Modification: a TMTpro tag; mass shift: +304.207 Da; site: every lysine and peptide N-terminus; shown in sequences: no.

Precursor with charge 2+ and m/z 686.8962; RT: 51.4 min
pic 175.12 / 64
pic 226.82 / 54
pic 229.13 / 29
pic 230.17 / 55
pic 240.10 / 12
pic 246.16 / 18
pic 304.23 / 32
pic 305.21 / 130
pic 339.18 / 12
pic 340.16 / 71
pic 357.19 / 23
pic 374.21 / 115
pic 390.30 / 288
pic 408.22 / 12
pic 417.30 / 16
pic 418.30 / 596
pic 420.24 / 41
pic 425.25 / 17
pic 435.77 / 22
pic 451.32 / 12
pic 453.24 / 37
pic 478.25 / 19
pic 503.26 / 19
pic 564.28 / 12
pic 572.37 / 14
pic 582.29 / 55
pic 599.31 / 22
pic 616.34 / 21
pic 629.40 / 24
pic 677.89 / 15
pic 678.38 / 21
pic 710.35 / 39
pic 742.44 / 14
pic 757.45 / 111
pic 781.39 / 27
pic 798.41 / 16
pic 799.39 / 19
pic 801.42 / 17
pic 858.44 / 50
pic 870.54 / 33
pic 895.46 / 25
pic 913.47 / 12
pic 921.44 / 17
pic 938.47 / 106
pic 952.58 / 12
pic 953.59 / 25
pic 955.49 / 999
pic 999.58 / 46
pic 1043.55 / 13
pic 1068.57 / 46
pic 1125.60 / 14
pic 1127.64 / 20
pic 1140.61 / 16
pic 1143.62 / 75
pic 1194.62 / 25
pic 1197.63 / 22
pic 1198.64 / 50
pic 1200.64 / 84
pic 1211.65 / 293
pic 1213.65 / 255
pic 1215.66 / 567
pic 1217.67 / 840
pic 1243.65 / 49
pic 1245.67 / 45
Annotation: y1 +R (175.12) | y2 +A (246.16) | y3 +Q (374.21) | y4 +E (503.26) | y5 +L (616.34) | y7 +GQ (801.42) | y8 +G (858.44) | y9 +P (955.49) | y9 2+ (478.25) | b1 +L (418.30) | b3 +PG (572.37) | b4 +G (629.40) | b5 +Q (757.45) | b6 +L (870.54) | b7 +E (999.58) | b8 +Q (1127.64) | y2-NH3 (229.13) | y3-NH3 (357.19) | y5-NH3 (599.31) | y9-NH3 (938.47) | a1 (390.30) | prec-H2O 2+ (677.89) | prec-NH3 2+ (678.38) | internal PGGQ (340.16) | internal PGGQL (453.24) | internal PGGQLE (582.29) | whole tag (305.21)
Plausible peptides:
* LPGGQLEQAR | 99%
Modifications: only the fixed ones
Molecular formula: C53[13C]7H102N16[15N]2O18
Precursor error: -1.2 ppm
Backbone bonds with an ion: 9 of 9
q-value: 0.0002
Precursor neutral mass: 1371.778 Da
Order not shown by the fragments: none

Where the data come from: Digestion protease: trypsin. MS used: Orbitrap Fusion Lumos.